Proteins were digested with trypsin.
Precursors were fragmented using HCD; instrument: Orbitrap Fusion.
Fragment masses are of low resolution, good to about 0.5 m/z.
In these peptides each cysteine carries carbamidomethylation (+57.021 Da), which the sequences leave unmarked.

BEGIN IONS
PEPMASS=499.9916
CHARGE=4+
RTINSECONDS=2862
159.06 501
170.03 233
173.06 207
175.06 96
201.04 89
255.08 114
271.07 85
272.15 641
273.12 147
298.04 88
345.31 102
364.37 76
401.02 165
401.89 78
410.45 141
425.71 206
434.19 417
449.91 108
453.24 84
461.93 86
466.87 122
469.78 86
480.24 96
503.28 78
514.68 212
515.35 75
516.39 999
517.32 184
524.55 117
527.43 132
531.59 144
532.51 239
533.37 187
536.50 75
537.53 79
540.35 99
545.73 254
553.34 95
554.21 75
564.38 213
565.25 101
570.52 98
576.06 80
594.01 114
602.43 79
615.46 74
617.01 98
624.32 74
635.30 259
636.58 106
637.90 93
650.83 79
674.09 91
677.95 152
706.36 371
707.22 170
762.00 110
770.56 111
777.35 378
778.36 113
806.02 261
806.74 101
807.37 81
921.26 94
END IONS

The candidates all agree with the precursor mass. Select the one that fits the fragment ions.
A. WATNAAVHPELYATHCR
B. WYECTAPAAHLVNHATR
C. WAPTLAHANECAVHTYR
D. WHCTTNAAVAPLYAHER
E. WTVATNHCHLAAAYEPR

It's E: WTVATNHCHLAAAYEPR.

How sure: 99%
Peak labels: 272.15 = y2, 159.06 = Imm-W, 777.35 = y7, 706.36 = y6, 806.02 = y14(2+), 635.30 = y5, 564.38 = y4, 707.22 = y6 13C, 255.08 = y2-NH3, 778.36 = y7 13C, 770.56 = y13(2+), 565.25 = y4 13C, 175.06 = y1, 537.53 = y14(3+)